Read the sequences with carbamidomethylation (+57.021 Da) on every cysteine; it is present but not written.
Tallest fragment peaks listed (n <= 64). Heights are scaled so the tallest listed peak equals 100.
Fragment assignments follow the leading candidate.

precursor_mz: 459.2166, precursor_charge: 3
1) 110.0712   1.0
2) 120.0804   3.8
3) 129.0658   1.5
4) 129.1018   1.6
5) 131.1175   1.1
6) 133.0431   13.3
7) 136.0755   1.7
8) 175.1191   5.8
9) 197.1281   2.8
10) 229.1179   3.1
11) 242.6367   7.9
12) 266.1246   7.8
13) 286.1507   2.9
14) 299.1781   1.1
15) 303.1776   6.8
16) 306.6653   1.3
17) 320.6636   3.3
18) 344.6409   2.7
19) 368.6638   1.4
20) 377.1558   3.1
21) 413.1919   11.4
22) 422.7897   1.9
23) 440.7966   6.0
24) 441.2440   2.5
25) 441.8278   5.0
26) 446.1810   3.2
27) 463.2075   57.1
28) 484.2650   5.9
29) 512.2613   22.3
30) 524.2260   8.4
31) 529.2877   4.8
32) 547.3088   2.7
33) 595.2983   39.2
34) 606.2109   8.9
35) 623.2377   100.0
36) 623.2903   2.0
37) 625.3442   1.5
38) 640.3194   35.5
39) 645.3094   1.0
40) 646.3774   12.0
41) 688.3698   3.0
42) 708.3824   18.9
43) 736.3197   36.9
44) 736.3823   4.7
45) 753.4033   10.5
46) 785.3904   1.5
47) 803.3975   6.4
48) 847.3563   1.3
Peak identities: 175.1191: y1 +R, 303.1776: y2 +Q, 463.2075: y3 +C, 623.2377: y4 +C, 736.3197: y5 +L, 368.6638: y5(2+), 129.0658: b2 +GA, 266.1246: b3 +H, 413.1919: b4 +F, 512.2613: b5 +V, 640.3194: b6 +Q, 320.6636: b6(2+), 753.4033: b7 +L, 286.1507: y2-NH3, 446.1810: y3-NH3, 606.2109: y4-NH3, 847.3563: y6-NH3, 623.2903: b6-NH3, 736.3823: b7-NH3, 484.2650: a5, 110.0712: imm(H), 120.0804: imm(F), 133.0431: imm(C(cam))
Ranking:
1. GAHFVQLCCQR (0.99)
PTMs: only the fixed ones
Elemental formula: C57H90N20O16S2
Calculated mass: 1374.6285 Da
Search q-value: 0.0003
Source protein: Methylcrotonoyl-CoA carboxylase beta chain, mitochondrial (Mccc2, Q3ULD5)
Residues: 384-394
Protein's organism: Mus musculus
Order taken from the database: G1-A2

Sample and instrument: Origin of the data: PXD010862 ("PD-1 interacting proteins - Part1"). Source organism: Mus musculus. Recorded for this sample: material: CD4+ effector T cells; extract: Strep-Tactin affinity purification of PD-1 complexes. Proteolytic enzyme: trypsin. MS used: Orbitrap Fusion Lumos. The peak lists were processed by MaxQuant, which moves fragments of known charge to their 1+ m/z.